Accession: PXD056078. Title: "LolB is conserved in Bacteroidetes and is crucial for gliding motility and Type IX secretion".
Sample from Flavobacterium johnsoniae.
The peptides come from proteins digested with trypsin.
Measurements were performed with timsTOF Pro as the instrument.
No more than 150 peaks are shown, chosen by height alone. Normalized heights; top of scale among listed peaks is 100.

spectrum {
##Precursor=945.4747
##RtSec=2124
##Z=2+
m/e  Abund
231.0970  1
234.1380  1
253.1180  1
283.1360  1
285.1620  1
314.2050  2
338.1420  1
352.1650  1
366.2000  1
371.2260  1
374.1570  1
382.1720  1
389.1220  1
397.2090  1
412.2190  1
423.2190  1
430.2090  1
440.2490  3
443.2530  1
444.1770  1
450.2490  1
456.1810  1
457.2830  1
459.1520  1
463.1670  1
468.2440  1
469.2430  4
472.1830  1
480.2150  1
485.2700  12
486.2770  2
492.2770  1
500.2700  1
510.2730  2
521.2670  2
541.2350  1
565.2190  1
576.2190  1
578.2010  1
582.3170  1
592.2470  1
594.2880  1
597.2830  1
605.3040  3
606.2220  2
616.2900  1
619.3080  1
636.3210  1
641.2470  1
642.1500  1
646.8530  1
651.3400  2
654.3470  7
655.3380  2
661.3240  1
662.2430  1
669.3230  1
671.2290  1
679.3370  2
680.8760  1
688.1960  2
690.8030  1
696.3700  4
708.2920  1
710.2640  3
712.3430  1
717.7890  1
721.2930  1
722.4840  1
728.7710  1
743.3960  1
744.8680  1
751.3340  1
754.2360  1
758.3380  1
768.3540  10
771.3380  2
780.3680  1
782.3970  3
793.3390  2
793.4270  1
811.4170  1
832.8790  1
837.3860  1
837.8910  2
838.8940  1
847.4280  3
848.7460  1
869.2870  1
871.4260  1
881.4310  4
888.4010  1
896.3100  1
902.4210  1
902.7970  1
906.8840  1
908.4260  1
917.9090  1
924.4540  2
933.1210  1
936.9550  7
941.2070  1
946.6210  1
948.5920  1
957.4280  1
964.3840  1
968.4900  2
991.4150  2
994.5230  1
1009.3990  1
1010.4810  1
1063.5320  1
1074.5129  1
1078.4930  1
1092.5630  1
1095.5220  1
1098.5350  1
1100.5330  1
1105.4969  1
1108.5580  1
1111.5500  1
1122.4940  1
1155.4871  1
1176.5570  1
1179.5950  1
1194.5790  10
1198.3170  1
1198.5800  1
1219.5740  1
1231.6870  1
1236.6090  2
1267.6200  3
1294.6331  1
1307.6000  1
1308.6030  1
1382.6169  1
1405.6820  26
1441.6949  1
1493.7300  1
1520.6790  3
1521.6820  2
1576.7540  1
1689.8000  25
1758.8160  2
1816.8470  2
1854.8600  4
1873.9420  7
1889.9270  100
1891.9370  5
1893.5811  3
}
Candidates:
#1 TVIGNPNPEWQGSLYSK	very strong, 99%
Chemical formula: C85H128N22O27
Monoisotopic mass: 1888.9319 Da
Backbone bonds with an ion: 11 of 16
Source protein: TonB-linked outer membrane protein, SusC/RagA family (SAMN05444388_10710, A0A1M5QGJ0)
Neutral mass: 1888.935 Da
Order not fixed by the main ion series: T1-V2, G12-L14, Y15-K17
Peak identities: [(397.2090, "y3"), (654.3470, "y6"), (782.3970, "y7"), (968.4900, "y8"), (1194.5790, "y10"), (1405.6820, "y12"), (1576.7540, "y14"), (1689.8000, "y15"), (314.2050, "b3"), (371.2260, "b4"), (485.2700, "b5"), (582.3170, "b6"), (696.3700, "b7"), (793.4270, "b8"), (1108.5580, "b10"), (1236.6090, "b11"), (1493.7300, "b14"), (492.2770, "y4-18"), (1176.5570, "y10-18"), (780.3680, "y14-17(2+)"), (468.2440, "b5-17"), (679.3370, "b7-17"), (1219.5740, "b11-17"), (936.9550, "precursor-17(2+)"), (486.2770, "b5 M+1")]